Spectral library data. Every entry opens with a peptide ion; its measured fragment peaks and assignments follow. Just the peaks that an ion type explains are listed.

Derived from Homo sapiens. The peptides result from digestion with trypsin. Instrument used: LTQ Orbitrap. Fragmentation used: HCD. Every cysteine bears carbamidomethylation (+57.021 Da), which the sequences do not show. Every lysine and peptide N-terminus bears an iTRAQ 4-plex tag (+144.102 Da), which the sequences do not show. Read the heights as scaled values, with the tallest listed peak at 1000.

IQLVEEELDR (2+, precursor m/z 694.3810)
<peaks>
112.0870;131 [Imm-R-NH3]
145.1078;401 [tag ion]
158.0923;223 [y1-NH3]
175.1189;444 [y1]
201.1231;66 [int. VE-CO]
229.1187;91 [int. VE]
230.1989;83 [a1]
258.1948;176 [b1]
341.2182;62 [int. QLV]
358.2576;63 [a2]
386.2032;84 [y3-NH3]
386.2533;1000 [b2]
403.2297;541 [y3]
471.3427;341 [a3]
499.3375;942 [b3]
514.2618;84 [y4-H2O]
532.2722;533 [y4]
570.4116;99 [a4]
598.4055;411 [b4]
643.3083;100 [y5-H2O]
661.3149;538 [y5]
685.3727;127 [precursor-H2O++]
685.8708;278 [precursor-NH3++]
727.4474;276 [b5]
772.3435;107 [y6-H2O]
790.3573;604 [y6]
856.4916;76 [b6]
889.4266;370 [y7]
985.5303;67 [b7]
1002.5099;191 [y8]
1130.5680;144 [y9]
</peaks>
How sure: 0.99

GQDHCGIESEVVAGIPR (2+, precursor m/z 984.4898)
<peaks>
110.0713;223 [Imm-H]
145.1084;141 [tag ion]
158.0918;76 [y1-NH3]
174.1343;69 [a1]
175.1183;199 [y1]
202.1290;65 [b1]
272.1715;114 [y2]
330.1881;144 [b2]
428.1882;105 [b3-NH3]
442.2782;111 [y4]
445.2155;1000 [b3]
513.3140;125 [y5]
582.2782;101 [b4]
612.3834;67 [y6]
678.7986;60 [b11++]
711.4473;68 [y7]
</peaks>
How sure: 0.99